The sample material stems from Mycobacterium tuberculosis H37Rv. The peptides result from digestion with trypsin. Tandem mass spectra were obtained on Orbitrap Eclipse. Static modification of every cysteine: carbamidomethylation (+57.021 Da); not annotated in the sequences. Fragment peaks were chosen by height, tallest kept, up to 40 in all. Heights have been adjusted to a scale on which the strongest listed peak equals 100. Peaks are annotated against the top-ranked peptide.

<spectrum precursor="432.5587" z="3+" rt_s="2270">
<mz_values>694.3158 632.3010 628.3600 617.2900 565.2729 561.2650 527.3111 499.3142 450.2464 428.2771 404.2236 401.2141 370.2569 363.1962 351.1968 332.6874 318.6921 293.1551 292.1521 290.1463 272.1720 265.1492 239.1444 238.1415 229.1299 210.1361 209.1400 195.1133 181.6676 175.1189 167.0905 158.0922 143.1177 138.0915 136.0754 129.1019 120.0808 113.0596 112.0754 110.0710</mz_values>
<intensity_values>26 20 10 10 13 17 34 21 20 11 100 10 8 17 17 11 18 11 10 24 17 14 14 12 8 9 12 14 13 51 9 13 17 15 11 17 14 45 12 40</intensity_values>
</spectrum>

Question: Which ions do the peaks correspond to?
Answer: 175.12 [y1], 110.07 [imm H], 527.31 [b4], 290.15 [y2], 499.31 [a4], 632.30 [y6], 561.27 [y5], 158.09 [y1-NH3], 332.69 [b5^2], 428.28 [a3]

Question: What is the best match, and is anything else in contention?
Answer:
1) RIWAHAGVDDR	0.99

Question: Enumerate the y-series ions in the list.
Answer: y1, y2, y5 and y6.

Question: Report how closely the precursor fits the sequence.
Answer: Expected m/z 432.5583; deviation +0.9 ppm.